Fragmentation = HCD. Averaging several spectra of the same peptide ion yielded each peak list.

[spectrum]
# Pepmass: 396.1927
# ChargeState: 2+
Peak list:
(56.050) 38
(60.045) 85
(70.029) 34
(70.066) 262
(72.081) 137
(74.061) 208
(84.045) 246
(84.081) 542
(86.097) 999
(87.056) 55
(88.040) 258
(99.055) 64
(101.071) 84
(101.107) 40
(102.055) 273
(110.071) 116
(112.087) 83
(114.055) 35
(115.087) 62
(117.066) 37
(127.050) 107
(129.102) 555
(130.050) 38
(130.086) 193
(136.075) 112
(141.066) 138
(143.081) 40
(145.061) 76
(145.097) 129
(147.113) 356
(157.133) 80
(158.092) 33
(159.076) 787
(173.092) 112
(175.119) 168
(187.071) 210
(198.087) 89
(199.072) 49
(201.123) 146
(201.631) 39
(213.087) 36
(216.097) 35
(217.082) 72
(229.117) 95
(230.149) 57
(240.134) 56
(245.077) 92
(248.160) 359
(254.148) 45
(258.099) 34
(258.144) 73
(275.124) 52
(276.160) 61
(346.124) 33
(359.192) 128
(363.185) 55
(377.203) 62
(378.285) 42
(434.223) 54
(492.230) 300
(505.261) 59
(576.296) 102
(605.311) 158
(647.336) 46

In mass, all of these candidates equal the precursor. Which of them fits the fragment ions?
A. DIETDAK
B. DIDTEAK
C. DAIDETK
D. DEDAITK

C (DAIDETK). Matched ions (b and y): 3 for A, 2 for B, 6 for C and 3 for D.

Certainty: 0.99
Assigned peaks: 74.061 = Imm-T, 84.045 = Imm-E-H2O, 84.081 = Imm-K-NH3, 86.097 = Imm-L/I, 88.040 = a1, 101.107 = Imm-K, 102.055 = Imm-E, 129.102 = y1-H2O, 130.086 = y1-NH3, 147.113 = y1, 159.076 = a2, 187.071 = b2, 201.123 = int. ID-CO, 217.082 = int. DE-CO, 229.117 = int. ID, 230.149 = y2-H2O, 245.077 = int. DE, 248.160 = y2, 346.124 = int. DET, 359.192 = y3-H2O, 377.203 = y3, 492.230 = y4, 605.311 = y5